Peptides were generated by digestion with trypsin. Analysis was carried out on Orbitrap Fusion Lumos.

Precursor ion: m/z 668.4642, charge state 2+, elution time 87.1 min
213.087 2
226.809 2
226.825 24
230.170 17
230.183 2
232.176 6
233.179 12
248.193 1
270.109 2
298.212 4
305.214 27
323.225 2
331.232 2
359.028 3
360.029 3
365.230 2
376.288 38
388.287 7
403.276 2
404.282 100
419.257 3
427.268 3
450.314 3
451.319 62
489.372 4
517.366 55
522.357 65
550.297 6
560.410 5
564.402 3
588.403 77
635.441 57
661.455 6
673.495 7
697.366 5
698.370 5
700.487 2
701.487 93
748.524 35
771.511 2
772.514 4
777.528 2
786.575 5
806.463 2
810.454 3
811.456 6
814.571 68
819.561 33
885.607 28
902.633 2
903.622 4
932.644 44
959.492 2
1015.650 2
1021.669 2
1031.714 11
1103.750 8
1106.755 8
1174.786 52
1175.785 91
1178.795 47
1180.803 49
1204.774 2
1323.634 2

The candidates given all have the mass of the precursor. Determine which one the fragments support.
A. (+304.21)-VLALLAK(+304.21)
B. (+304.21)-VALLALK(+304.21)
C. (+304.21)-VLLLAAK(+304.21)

(+304.21)-VLALLAK(+304.21) (A). The number of matched b and y ions is 12 for A, 10 for B and 8 for C.

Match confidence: 99%
Marked peaks: 404.282 [b1], 701.487 [b4], 588.403 [b3], 814.571 [b5], 522.357 [y2], 451.319 [y1], 635.441 [y3], 517.366 [b2], 932.644 [y6], 376.288 [a1], 748.524 [y4], 819.561 [y5], 885.607 [b6], 305.214 [whole tag], 673.495 [a4], 786.575 [a5], 560.410 [a3], 298.212 [internal LAL], 489.372 [a2]